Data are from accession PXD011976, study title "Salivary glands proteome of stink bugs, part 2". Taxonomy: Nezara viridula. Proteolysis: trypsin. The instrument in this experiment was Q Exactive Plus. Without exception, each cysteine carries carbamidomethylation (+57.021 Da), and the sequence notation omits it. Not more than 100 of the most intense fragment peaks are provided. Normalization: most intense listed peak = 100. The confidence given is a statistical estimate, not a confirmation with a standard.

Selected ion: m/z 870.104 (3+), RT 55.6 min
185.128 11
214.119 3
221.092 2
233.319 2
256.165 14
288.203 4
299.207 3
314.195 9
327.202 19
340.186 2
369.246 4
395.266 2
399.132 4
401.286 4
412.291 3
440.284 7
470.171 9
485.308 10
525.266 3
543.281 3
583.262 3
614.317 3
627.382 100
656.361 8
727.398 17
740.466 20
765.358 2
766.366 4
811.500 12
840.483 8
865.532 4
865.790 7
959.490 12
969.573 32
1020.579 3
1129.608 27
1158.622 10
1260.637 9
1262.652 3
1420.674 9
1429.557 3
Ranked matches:
1) LAAAITDALGYQCMCTGAIPEILR, 99%
Elemental formula: C112H186N30O35S3; Backbone bonds with an ion: 16 of 23; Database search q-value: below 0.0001; Order taken from the database: L1-A2, T6-D7, G10-Q12, T16-G17, P20-E21, L23-R24
Fragment ions: 627.382 is y5+, 969.573 is y9+, 1129.608 is y10+, 740.466 is y6+, 327.202 is b4+, 727.398 is b8+, 256.165 is b3+, 811.500 is y7+, 185.128 is b2+, 1420.674 is y12+, 1260.637 is y11+, 314.195 is y5++, 840.483 is b9+, 656.361 is b7+, 440.284 is b5+, 401.286 is y3+, 288.203 is y2+, 412.291 is a5+, 299.207 is a4+, 214.119 is internal-AAA, 340.186 is internal-IPE, 221.092 is internal-GY